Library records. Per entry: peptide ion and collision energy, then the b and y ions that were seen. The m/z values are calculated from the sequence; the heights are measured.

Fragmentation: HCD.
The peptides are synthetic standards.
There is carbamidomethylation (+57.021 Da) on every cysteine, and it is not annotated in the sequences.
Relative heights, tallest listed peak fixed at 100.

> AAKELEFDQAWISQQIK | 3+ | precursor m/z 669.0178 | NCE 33
143.08 5 b2
147.11 11 y1
260.20 7 y2
271.18 4 b3
358.72 1 y6^2
388.26 11 y3
400.22 11 b4
451.76 2 y7^2
452.72 8 b8^2
513.30 15 b5
516.31 9 y4
516.75 4 b9^2
552.27 4 b10^2
603.35 100 y5
642.35 23 b6
645.31 2 b11^2
716.43 79 y6
789.41 11 b7
902.51 50 y7
904.44 15 b8
973.55 15 y8
1032.50 7 b9
1101.61 2 y9
1103.54 17 b10
1289.62 3 b11

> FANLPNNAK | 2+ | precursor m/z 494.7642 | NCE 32
147.11 2 y1
218.15 2 y2
219.11 35 b2
332.19 9 y3
333.16 39 b3
446.24 9 b4
543.29 100 b5
656.37 13 y6
770.42 23 y7
841.45 10 y8

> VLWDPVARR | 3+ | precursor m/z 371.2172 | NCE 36
175.12 26 y1
201.63 1 y3^2
213.16 2 b2
251.17 2 y4^2
299.69 100 y5^2
357.21 3 y6^2
402.26 8 y3
450.25 5 y7^2
501.33 6 y4
506.79 2 y8^2
598.38 13 y5
713.41 2 y6

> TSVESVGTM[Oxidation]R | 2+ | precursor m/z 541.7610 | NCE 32
175.12 6 y1
189.09 42 b2
288.16 11 b3
322.15 4 y2
417.20 7 b4
423.20 8 y3
447.72 3 y8^2
480.22 66 y4
504.23 2 b5
579.29 28 y5
666.32 97 y6
795.37 100 y7
894.43 36 y8
981.47 6 y9

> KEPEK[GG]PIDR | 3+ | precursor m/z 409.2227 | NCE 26
175.12 8 y1
250.65 24 y4^2
258.14 4 b2
290.15 9 y2
355.20 4 b3
363.69 7 b5^2
371.71 5 y5^2
403.23 10 y3
412.22 3 b6^2
484.24 9 b4
484.76 12 y7^2
500.28 100 y4
726.38 5 b5
742.42 2 y5

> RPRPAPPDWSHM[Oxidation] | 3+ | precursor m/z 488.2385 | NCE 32
166.05 30 y1
205.63 4 b3^2
254.16 3 b2
289.68 5 b5^2
303.11 15 y2
338.21 3 b6^2
386.73 1 b7^2
390.14 3 y3
410.26 3 b3
443.18 5 y7^2
444.25 100 b8^2
537.29 20 b9^2
576.22 4 y4
578.35 2 b5
580.80 83 b10^2
649.33 17 b11^2
653.80 3 y11^2
788.30 4 y6
885.36 2 y7
887.48 1 b8